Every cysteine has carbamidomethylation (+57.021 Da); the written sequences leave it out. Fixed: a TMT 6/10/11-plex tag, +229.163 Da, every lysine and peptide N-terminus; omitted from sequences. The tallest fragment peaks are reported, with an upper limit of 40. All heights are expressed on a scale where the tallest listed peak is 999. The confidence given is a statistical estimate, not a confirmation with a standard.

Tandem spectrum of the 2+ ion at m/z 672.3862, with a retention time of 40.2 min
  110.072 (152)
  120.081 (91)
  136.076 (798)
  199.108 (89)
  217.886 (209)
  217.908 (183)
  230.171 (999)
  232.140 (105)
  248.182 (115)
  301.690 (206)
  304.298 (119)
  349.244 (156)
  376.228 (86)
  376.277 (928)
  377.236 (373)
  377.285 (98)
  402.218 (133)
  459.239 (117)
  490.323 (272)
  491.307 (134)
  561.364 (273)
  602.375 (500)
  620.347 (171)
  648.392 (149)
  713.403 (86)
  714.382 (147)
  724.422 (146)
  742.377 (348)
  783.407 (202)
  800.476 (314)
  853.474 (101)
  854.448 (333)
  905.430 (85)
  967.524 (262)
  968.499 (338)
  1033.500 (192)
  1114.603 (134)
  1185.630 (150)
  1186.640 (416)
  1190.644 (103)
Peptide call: FLAYEDK, probability 0.99
Modified residues: only the fixed ones
Chemical formula: C58[13C]8H100N10[15N]2O17
Precursor mass error: +3.0 ppm
Backbone bonds with an ion: 6 of 6
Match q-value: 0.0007
Protein: Lactoylglutathione lyase (Glo1, Q6P7Q4)
Protein's organism: Rattus norvegicus
Termini: one end was not made by the enzyme
Peaks accounted for:
120.08,imm(F)
136.08,imm(Y)
230.17,cleaved tag
349.24,a1
376.28,y1
377.24,b1
490.32,b2
491.31,y2
561.36,b3
620.35,y3
724.42,b4
783.41,y4
853.47,b5
854.45,y5
967.52,y6
968.50,b6

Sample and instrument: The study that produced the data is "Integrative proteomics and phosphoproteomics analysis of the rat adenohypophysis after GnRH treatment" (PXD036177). Sampled organism(s): Rattus norvegicus. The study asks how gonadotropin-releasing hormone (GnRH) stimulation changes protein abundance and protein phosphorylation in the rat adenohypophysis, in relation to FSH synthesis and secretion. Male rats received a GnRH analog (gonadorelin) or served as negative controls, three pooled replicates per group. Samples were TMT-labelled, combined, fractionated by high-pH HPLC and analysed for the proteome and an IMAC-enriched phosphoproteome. Proteins were proteolysed with trypsin. The spectra come from Q Exactive HF, and fragmentation was by HCD.